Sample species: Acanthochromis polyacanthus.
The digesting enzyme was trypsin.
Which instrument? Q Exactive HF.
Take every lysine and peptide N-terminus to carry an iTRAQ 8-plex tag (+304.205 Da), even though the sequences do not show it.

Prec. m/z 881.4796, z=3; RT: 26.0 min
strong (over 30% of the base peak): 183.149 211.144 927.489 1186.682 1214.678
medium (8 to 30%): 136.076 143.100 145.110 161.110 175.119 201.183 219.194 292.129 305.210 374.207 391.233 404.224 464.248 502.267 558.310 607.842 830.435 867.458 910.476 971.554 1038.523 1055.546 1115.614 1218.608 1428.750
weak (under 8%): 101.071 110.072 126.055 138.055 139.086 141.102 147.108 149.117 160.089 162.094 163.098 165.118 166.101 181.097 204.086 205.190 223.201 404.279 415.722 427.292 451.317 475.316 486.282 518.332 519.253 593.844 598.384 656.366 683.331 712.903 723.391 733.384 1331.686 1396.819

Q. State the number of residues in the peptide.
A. The peptide is 22 residues long.

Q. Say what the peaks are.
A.
mz,ion
175.119,y1
404.224,y3
519.253,y4
733.384,y6
830.435,y7
415.722,y7(2+)
927.489,y8
464.248,y8(2+)
1055.546,y9
1218.608,y10
1331.686,y11
1428.750,y12
518.332,b2
971.554,b7
486.282,b7(2+)
1115.614,b9
558.310,b9(2+)
1214.678,b10
607.842,b10(2+)
656.366,b11(2+)
712.903,b12(2+)
1038.523,y9-NH3
1186.682,a10
183.149,int. PI-CO
211.144,int. PI
292.129,int. YQ
374.207,int. PIY
502.267,int. PIYQ
101.071,Q immonium
136.076,Y immonium
305.210,whole tag

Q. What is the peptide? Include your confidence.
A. {"GRPALGDSGVPIYQPPTLDTQR": "99%"}

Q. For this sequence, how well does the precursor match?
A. The calculated m/z equals 881.4783; accordingly, the error equals +1.5 ppm.

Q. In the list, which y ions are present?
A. y1, y3, y4, y6, y7, y8, y9, y10, y11 and y12.

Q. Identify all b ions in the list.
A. b2, b7, b9, b10, b11 and b12.